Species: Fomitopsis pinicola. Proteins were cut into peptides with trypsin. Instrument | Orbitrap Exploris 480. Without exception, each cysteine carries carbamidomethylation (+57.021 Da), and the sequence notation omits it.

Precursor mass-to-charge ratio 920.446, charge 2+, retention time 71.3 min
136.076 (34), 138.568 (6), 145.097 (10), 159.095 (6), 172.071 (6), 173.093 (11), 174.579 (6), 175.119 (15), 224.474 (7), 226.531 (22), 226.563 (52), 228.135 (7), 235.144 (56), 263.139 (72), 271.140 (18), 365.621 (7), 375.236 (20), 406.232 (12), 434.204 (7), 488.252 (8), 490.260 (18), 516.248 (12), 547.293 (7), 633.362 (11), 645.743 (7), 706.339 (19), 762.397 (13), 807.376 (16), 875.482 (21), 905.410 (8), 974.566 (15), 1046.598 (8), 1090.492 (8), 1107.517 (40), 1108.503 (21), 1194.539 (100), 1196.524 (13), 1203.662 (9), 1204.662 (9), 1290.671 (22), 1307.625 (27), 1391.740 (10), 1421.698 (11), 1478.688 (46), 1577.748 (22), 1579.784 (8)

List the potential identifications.
VYVGNLSWNTTDDSLR [0.99]

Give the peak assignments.
imm(Y) = 136.076 | internal-GN = 172.071 | y1 = 175.119 | internal-NL = 228.135 | a2 = 235.144 | b2 = 263.139 | internal-VGN = 271.140 | y3 = 375.236 | internal-YVGN = 434.204 | y4 = 490.260 | b5-NH3 = 516.248 | y6 = 706.339 | y7 = 807.376 | y9-NH3 = 1090.492 | y9 = 1107.517 | y10 = 1194.539 | y11 = 1307.625 | y13 = 1478.688 | y14 = 1577.748

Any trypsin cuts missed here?
Zero missed sites.

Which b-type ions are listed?
b2.

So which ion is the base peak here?
m/z 1194.539 is identified as y10, representing the last 10 residues (SWNTTDDSLR), charge 1+.

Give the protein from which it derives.
RRM domain-containing protein (FOMPIDRAFT_1022753, S8FWH4, Fomitopsis schrenkii), residues 5 to 20.